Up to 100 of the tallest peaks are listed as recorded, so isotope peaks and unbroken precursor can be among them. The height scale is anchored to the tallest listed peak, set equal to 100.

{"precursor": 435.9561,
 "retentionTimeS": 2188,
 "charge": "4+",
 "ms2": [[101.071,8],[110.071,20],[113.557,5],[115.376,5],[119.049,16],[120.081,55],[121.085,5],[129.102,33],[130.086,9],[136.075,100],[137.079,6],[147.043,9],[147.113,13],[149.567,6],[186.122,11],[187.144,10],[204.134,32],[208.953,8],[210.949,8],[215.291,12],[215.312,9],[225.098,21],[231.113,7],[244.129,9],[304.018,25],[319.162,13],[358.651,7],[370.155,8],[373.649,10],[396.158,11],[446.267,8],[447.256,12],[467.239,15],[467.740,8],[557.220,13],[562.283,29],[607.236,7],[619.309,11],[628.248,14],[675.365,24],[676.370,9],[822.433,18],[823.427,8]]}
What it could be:
1) YSHAM(ox)NAQFLDKDGK (prob. 0.99)
Modified residues: oxidation on M5
Elemental formula: C75H113N21O25S
Calculated monoisotopic mass: 1739.7937 Da
Precursor mass error: +0.9 ppm
Explained intensity: 70%
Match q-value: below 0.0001
Taxon: Helicobacter cinaedi
Peak identities:
- 101.071: immonium Q
- 110.071: immonium H
- 120.081: immonium F
- 121.085: immonium F isotope
- 129.102: y1-H2O
- 130.086: y1-NH3
- 136.075: immonium Y
- 137.079: immonium Y isotope
- 147.113: y1
- 186.122: y2-H2O
- 204.134: y2
- 225.098: internal SH
- 244.129: internal DK
- 319.162: y3
- 370.155: b3-H2O
- 396.158: b7²⁺
- 447.256: y4
- 467.239: y8-NH3²⁺
- 467.740: y8-NH3²⁺ isotope
- 562.283: y5
- 675.365: y6
- 676.370: y6 isotope
- 822.433: y7

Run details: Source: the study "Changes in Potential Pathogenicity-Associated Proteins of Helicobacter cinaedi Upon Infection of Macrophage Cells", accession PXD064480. The origin of the sample is Helicobacter cinaedi CCUG 18818 = ATCC BAA-847. Bacterial cells lysed in SDS/urea, reduced with DTT, alkylated with iodoacetamide, trypsin digested, StageTip desalted; nanoLC on 50 cm C18 column, Q Exactive HF-X DDA top-15 HCD; Mascot and X! Tandem search. Experimental condition: strain: ATCC BAA-847. Digestion: trypsin.